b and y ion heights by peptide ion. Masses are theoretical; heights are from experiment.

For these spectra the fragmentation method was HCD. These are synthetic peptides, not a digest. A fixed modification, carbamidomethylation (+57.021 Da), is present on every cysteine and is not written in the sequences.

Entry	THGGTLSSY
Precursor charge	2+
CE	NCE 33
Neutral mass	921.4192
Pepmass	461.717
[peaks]
182.081; 100.0 = y(1)+
239.114; 44.0 = b(2)+
269.113; 44.0 = y(2)+
296.135; 9.0 = b(3)+
353.157; 12.0 = b(4)+
356.145; 2.0 = y(3)+
454.204; 28.0 = b(5)+
567.289; 22.0 = b(6)+
654.321; 11.0 = b(7)+
741.353; 5.0 = b(8)+
$$$$

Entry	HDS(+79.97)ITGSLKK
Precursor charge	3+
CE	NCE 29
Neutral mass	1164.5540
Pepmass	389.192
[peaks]
147.113; 27.0 = y(1)+
194.650; 2.0 = y(3)++
238.166; 10.0 = y(4)++
253.093; 62.0 = b(2)+
266.676; 15.0 = y(5)++
275.208; 33.0 = y(2)+
317.200; 13.0 = y(6)++
317.615; 17.0 = b(5)++
346.126; 1.0 = b(6)++
388.292; 16.0 = y(3)+
420.091; 12.0 = b(3)+
475.324; 29.0 = y(4)+
532.345; 100.0 = y(5)+
633.393; 23.0 = y(6)+
$$$$

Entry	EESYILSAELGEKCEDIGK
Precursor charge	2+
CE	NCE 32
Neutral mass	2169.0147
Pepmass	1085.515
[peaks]
147.113; 20.3 = y(1)+
204.134; 81.2 = y(2)+
259.092; 28.1 = b(2)+
317.218; 68.8 = y(3)+
346.124; 60.9 = b(3)+
432.245; 25.0 = y(4)+
509.188; 73.4 = b(4)+
561.288; 15.6 = y(5)+
622.272; 64.1 = b(5)+
718.340; 21.9 = y(13)++
721.319; 34.4 = y(6)+
735.356; 12.5 = b(6)+
774.882; 17.2 = y(14)++
822.388; 6.2 = b(7)+
831.424; 15.6 = y(15)++
849.413; 35.9 = y(7)+
912.956; 6.2 = y(16)++
956.472; 18.8 = y(17)++
978.456; 4.7 = y(8)+
1022.468; 20.3 = b(9)+
1035.478; 100.0 = y(9)+
1148.562; 54.7 = y(10)+
1277.604; 37.5 = y(11)+
1348.641; 53.1 = y(12)+
1435.673; 81.2 = y(13)+
1548.757; 50.0 = y(14)+
$$$$

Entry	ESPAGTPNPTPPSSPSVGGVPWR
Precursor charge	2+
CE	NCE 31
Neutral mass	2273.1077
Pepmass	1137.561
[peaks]
175.119; 3.0 = y(1)+
385.172; 1.0 = b(4)+
442.193; 1.0 = b(5)+
458.251; 21.0 = y(3)+
543.241; 11.0 = b(6)+
613.320; 2.0 = y(12)++
614.341; 2.0 = y(5)+
661.846; 48.0 = y(13)++
671.362; 8.0 = y(6)+
754.337; 2.0 = b(8)+
760.896; 7.0 = y(15)++
770.431; 2.0 = y(7)+
817.918; 2.0 = y(16)++
866.444; 16.0 = y(17)++
916.968; 3.0 = y(18)++
952.437; 4.0 = b(10)+
954.516; 15.0 = y(9)+
1029.524; 12.0 = y(21)++
1041.548; 6.0 = y(10)+
1128.580; 5.0 = y(11)+
1225.632; 13.0 = y(12)+
1322.685; 100.0 = y(13)+
1423.733; 7.0 = y(14)+
1520.786; 34.0 = y(15)+
1634.828; 4.0 = y(16)+
1731.881; 26.0 = y(17)+
1889.950; 1.0 = y(19)+
$$$$

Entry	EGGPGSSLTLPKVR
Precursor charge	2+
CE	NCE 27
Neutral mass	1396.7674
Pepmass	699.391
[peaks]
175.119; 17.0 = y(1)+
244.093; 2.0 = b(3)+
274.187; 2.0 = y(2)+
398.167; 3.0 = b(5)+
402.282; 2.0 = y(3)+
485.199; 7.0 = b(6)+
499.335; 100.0 = y(4)+
500.811; 6.0 = y(9)++
572.231; 5.0 = b(7)+
577.848; 97.0 = y(11)++
606.359; 63.0 = y(12)++
612.419; 28.0 = y(5)+
634.870; 32.0 = y(13)++
685.315; 7.0 = b(8)+
713.467; 57.0 = y(6)+
786.363; 7.0 = b(9)+
826.551; 37.0 = y(7)+
899.447; 9.0 = b(10)+
913.583; 62.0 = y(8)+
1000.615; 19.0 = y(9)+
1057.636; 11.0 = y(10)+
1223.663; 6.0 = b(13)+
$$$$

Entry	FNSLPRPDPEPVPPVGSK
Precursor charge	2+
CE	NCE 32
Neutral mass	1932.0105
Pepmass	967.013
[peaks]
147.113; 4.0 = y(1)+
234.145; 3.0 = y(2)+
262.119; 8.0 = b(2)+
291.166; 10.0 = y(3)+
349.151; 4.0 = b(3)+
487.287; 10.0 = y(5)+
584.340; 100.0 = y(6)+
625.812; 2.0 = b(11)++
715.389; 3.0 = b(6)+
736.399; 3.0 = y(14)++
780.461; 4.0 = y(8)+
836.457; 3.0 = y(16)++
893.960; 2.0 = b(17)++
927.468; 57.0 = b(8)+
1006.557; 14.0 = y(10)+
1153.564; 13.0 = b(10)+
1349.685; 44.0 = b(12)+
1446.738; 2.0 = b(13)+
1471.790; 3.0 = y(14)+
1642.859; 3.0 = b(15)+
$$$$

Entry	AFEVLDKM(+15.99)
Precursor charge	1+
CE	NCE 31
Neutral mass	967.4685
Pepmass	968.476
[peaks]
166.053; 4.0 = y(1)+
219.113; 44.0 = b(2)+
294.148; 50.0 = y(2)+
348.155; 100.0 = b(3)+
409.175; 46.0 = y(3)+
447.224; 57.0 = b(4)+
522.259; 34.0 = y(4)+
560.308; 16.0 = b(5)+
621.328; 14.0 = y(5)+
675.335; 18.0 = b(6)+
803.430; 6.0 = b(7)+
$$$$

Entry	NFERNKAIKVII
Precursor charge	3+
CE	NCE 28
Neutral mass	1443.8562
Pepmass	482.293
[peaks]
132.102; 63.0 = y(1)+
245.186; 23.9 = y(2)+
262.119; 9.8 = b(2)+
344.254; 3.3 = y(3)+
391.161; 3.3 = b(3)+
395.204; 4.3 = b(6)++
430.722; 15.2 = b(7)++
472.349; 10.9 = y(4)+
487.264; 7.6 = b(8)++
527.858; 7.6 = y(9)++
551.312; 31.5 = b(9)++
592.380; 53.3 = y(10)++
600.846; 100.0 = b(10)++
656.471; 15.2 = y(6)+
657.388; 75.0 = b(11)++
661.305; 12.0 = b(5)+
665.914; 28.3 = y(11)++
789.400; 9.8 = b(6)+
860.437; 3.3 = b(7)+
973.521; 9.8 = b(8)+
$$$$

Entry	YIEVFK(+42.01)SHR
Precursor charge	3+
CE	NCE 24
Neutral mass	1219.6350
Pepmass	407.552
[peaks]
175.119; 9.0 = y(1)+
277.155; 15.0 = b(2)+
285.161; 5.0 = y(4)++
312.178; 10.0 = y(2)+
358.696; 46.0 = y(5)++
399.210; 38.0 = y(3)+
406.197; 3.0 = b(3)+
408.230; 31.0 = y(6)++
455.239; 2.0 = b(7)++
472.751; 100.0 = y(7)++
505.266; 1.0 = b(4)+
529.293; 43.0 = y(8)++
569.315; 27.0 = y(4)+
716.384; 51.0 = y(5)+
815.452; 15.0 = y(6)+
944.495; 4.0 = y(7)+
$$$$

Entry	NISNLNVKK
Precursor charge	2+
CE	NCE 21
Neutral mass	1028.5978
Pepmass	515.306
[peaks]
147.113; 5.0 = y(1)+
228.134; 31.0 = b(2)+
275.208; 4.0 = y(2)+
315.166; 2.0 = b(3)+
401.743; 5.0 = y(7)++
458.285; 7.0 = y(8)++
488.319; 4.0 = y(4)+
601.403; 3.0 = y(5)+
715.446; 7.0 = y(6)+
755.405; 4.0 = b(7)+
802.478; 100.0 = y(7)+
$$$$

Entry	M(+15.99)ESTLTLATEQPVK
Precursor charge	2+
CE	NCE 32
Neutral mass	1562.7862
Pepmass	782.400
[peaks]
147.113; 27.0 = y(1)+
277.085; 89.0 = b(2)+
343.234; 82.0 = y(3)+
364.117; 22.0 = b(3)+
471.293; 20.0 = y(4)+
600.335; 8.0 = y(5)+
701.383; 37.0 = y(6)+
772.420; 80.0 = y(7)+
885.504; 52.0 = y(8)+
986.552; 100.0 = y(9)+
1099.636; 47.0 = y(10)+
1200.683; 33.0 = y(11)+
1287.715; 36.0 = y(12)+
$$$$